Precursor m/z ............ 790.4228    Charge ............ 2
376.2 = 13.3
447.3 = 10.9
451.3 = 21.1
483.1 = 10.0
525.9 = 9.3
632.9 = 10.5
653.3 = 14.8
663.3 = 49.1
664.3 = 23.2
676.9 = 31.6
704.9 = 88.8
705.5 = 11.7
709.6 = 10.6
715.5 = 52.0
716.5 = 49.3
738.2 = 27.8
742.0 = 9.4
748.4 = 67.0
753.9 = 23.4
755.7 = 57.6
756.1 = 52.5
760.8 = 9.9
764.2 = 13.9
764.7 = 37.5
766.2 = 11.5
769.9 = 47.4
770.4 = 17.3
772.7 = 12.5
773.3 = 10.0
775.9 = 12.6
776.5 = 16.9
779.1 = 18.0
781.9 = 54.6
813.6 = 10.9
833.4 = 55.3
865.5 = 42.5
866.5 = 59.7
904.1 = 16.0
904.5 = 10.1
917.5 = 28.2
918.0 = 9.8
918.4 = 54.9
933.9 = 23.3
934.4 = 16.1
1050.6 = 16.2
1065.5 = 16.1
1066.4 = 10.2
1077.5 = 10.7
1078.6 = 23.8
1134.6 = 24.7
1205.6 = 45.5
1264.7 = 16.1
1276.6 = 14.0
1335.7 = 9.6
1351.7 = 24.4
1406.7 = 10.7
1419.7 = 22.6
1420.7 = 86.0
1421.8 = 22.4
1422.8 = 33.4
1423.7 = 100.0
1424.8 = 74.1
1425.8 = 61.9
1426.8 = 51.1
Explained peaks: 376.2 -> b1; 447.3 -> b2; 663.3 -> b4; 664.3 -> b4 13C; 715.5 -> y6; 865.5 -> b6; 917.5 -> y8; 1077.5 -> b8
Proposed peptide: [+304.2071]-AATDSDVLWAAR - 35% / another sequence or form - 65%
Precursor neutral mass: 1578.831 Da

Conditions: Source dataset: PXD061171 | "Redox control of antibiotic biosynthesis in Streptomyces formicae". Species: Streptomyces formicae. Experimental condition: material: whole-cell biomass; medium: SFM agar; time: 5 days growth. Proteins were cut into peptides with trypsin. Acquisition details: instrument Orbitrap Eclipse, fragmentation CID. Fragment m/z values are accurate only to about 0.5.